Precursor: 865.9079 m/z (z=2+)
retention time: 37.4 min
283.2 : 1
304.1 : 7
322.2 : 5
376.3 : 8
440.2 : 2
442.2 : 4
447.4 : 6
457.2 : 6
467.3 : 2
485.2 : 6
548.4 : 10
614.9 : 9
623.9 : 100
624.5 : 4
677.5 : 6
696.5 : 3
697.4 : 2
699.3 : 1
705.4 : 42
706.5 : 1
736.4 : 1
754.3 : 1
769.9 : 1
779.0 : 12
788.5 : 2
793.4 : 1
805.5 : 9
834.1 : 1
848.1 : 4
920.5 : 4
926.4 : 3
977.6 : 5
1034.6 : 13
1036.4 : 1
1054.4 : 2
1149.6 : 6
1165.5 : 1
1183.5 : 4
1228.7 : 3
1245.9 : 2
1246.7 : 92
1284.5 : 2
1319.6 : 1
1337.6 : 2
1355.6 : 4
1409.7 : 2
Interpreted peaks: 376.3 y1+ +K[+229.1629] | 447.4 y2+ +A | 548.4 y3+ +T | 677.5 y4+ +E | 805.5 y5+ +Q | 920.5 y6+ +D | 977.6 y7+ +G | 1034.6 y8+ +G | 1149.6 y9+ +D | 1246.7 y10+ +P | 623.9 y10++ | 705.4 y11++ +Y | 779.0 y12++ +F | 322.2 b3+ +SSF | 485.2 b4+ +Y | 754.3 b7+ +PDG | 926.4 b9+ +GD | 1054.4 b10+ +Q | 1183.5 b11+ +E | 1284.5 b12+ +T | 1355.6 b13+ +A | 1228.7 y10-H2O+ | 614.9 y10-H2O++ | 696.5 y11-H2O++ | 304.1 b3-H2O+ | 467.3 b4-H2O+ | 736.4 b7-H2O+ | 793.4 b8-H2O+ | 1165.5 b11-H2O+ | 1337.6 b13-H2O+ | 457.2 a4+
ID: SSFYPDGGDQETAK[+229.1629] (prob. 99%)
Modifications: a TMT 6/10/11-plex tag on K14; Formula: C72[13C]4H112N17[15N]O28; Share of listed intensity explained: 93%; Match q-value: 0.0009; Protein match: Bcl-2-associated transcription factor 1 (BCLAF1, Q9NYF8); Protein's organism: Homo sapiens; Neutral mass: 1729.801 Da; Order not shown by the fragments: none

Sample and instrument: Species of origin: Homo sapiens. Sample conditions: run type: fraction series; strain: Jurkat; material: cells; health: T-cell acute lymphoblastic leukemia cell line; time: 4 hours; tmt channels: vehicle (DMSO) x3, ALV1 1 µM, ALV2 1 µM; fraction: 23. The protein sample was treated with trypsin for digestion. The peptide ions were fragmented by CID; the mass spectrometer was Orbitrap Fusion Lumos. Fragment m/z values are accurate only to about 0.5.